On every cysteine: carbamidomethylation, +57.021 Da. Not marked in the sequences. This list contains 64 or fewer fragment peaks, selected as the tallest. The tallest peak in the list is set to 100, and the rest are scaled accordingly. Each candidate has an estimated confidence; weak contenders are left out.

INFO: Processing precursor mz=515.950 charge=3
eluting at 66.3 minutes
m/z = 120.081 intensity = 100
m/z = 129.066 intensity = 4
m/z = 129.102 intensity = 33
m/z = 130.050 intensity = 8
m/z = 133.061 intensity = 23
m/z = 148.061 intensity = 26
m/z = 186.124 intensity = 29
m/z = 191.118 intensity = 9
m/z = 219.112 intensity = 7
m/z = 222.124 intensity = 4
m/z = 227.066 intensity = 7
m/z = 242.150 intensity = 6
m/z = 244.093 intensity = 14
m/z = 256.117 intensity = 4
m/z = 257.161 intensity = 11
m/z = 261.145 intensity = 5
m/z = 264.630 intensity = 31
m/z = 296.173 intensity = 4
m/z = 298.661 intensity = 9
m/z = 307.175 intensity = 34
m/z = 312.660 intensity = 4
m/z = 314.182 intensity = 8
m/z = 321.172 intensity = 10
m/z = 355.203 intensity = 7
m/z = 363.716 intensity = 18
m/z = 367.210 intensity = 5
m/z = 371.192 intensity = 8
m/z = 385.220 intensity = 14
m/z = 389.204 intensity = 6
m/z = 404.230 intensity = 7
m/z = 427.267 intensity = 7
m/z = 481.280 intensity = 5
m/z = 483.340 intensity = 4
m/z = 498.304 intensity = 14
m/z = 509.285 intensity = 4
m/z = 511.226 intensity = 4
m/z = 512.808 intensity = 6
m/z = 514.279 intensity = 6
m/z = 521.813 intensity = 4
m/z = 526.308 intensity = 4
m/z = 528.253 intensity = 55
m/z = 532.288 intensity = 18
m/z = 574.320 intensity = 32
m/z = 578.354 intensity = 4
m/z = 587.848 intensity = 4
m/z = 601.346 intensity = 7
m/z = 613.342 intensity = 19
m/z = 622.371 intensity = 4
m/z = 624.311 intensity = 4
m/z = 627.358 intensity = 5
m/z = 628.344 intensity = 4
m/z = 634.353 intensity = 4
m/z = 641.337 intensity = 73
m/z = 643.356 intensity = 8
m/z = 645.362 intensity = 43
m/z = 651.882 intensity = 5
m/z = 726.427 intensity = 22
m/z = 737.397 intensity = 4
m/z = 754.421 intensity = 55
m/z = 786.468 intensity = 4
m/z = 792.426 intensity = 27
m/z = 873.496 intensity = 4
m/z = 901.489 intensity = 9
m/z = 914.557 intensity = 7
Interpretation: DQQRLIFAGKQLE 0.99
Mods: none | Elemental formula: C68H112N20O21 | Cleavages seen: 10 of 12 | Residues the ladder does not order: D1-Q2, G9-K10
Matched peaks: y1 (148.061) | y2 (261.145) | y3 (389.204) | y5 (574.320) | y6 (645.362) | y7 (792.426) | y10^2 (587.848) | y11^2 (651.882) | b2 (244.093) | b4 (528.253) | b4^2 (264.630) | b5 (641.337) | b5^2 (321.172) | b6 (754.421) | b7 (901.489) | b11^2 (643.356) | y1-18 (130.050) | y3-18 (371.192) | b2-17 (227.066) | b4-17 (511.226) | b4-17^2 (256.117) | b5-17 (624.311) | b5-17^2 (312.660) | b6-17 (737.397) | b11-18^2 (634.353) | a5 (613.342) | a6 (726.427) | a7 (873.496) | internal-AG (129.066) | internal-GK (186.124) | internal-FA-28 (191.118) | internal-FA (219.112) | internal-QL (242.150) | internal-KQ (257.161) | internal-GKQ (314.182) | internal-AGKQ (385.220) | internal-FAGK (404.230) | internal-GKQL (427.267) | internal-QQRL (526.308) | imm(F) (120.081)

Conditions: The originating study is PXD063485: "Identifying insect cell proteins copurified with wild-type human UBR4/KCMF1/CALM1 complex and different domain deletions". The analysed material came from Trichoplusia ni. The proteins had been digested by Asp-N. Tandem mass spectra were obtained on Orbitrap Exploris 480 by means of HCD fragmentation.